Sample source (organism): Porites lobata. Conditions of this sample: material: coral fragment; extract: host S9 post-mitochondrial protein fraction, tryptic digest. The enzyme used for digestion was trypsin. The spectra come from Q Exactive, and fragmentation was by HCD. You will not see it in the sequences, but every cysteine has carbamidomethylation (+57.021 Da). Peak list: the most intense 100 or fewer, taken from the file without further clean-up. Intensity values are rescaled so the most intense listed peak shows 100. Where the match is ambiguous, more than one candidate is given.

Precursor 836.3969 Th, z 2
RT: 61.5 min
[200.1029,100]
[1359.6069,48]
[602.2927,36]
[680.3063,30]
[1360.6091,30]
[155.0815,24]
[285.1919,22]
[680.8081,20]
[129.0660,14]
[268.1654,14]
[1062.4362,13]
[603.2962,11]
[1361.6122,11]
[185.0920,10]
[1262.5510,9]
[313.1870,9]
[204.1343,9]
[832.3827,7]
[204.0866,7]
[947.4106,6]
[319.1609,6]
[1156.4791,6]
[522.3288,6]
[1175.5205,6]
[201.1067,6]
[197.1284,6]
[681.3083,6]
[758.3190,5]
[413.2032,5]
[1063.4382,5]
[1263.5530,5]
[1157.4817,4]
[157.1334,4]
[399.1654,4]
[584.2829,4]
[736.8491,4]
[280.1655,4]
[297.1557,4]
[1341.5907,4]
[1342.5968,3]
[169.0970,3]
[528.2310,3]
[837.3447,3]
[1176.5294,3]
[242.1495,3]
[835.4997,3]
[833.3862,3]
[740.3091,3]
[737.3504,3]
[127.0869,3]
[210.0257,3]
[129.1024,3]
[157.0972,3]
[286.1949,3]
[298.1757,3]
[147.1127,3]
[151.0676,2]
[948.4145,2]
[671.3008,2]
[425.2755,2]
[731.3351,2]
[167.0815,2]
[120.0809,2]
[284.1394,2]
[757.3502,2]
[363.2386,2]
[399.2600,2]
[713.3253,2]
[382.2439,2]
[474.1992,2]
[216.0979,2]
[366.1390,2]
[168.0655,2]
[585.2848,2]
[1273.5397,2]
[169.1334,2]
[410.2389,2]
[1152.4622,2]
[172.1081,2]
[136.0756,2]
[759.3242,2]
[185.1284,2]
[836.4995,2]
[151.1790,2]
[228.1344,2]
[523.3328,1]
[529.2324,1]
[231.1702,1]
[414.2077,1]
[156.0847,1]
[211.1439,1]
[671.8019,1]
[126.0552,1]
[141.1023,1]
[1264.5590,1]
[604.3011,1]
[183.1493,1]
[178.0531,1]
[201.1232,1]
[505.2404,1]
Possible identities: {"GAALPSIDDTEPWDGK": 0.99}
PTMs: none | Theoretical neutral mass: 1670.7788 Da | Mass error: +0.3 ppm | Bonds covered: 14 of 15 | Taxon: Porites lobata | Neutral mass: 1670.779 Da
Fragment annotation: 147.1127: y1 +K, 204.1343: y2 +G, 319.1609: y3 +D, 505.2404: y4 +W, 602.2927: y5 +P, 731.3351: y6 +E, 832.3827: y7 +T, 947.4106: y8 +D, 1062.4362: y9 +D, 1175.5205: y10 +I, 1262.5510: y11 +S, 1359.6069: y12 +P, 680.3063: y12²⁺, 736.8491: y13²⁺ +L, 129.0660: b2 +GA, 200.1029: b3 +A, 313.1870: b4 +L, 410.2389: b5 +P, 129.1024: y1-H2O, 584.2829: y5-H2O, 713.3253: y6-H2O, 1341.5907: y12-H2O, 671.3008: y12-H2O²⁺, 172.1081: a3, 285.1919: a4, 382.2439: a5, 157.0972: PS-CO internal, 157.1334: AL-CO internal, 167.0815: PS-H2O internal, 183.1493: LP-CO internal, 185.0920: PS internal, 185.1284: AL internal, 201.1232: SI internal, 211.1439: LP internal, 280.1655: LPS-H2O internal, 284.1394: PW internal, 298.1757: LPS internal, 399.1654: PWD internal, 413.2032: PSID internal, 528.2310: PSIDD internal, 201.1067: b3 iso1, 286.1949: a4 iso1, 414.2077: PSID internal iso1, 529.2324: PSIDD internal iso1, 585.2848: y5-H2O iso1, 603.2962: y5 iso1, 604.3011: y5 iso2, 671.8019: y12-H2O²⁺ iso1, 680.8081: y12²⁺ iso1, 681.3083: y12²⁺ iso2, 737.3504: y13²⁺ iso1, 833.3862: y7 iso1, 948.4145: y8 iso1, 1063.4382: y9 iso1, 1176.5294: y10 iso1, 1263.5530: y11 iso1, 1264.5590: y11 iso2, 1342.5968: y12-H2O iso1, 1360.6091: y12 iso1, 1361.6122: y12 iso2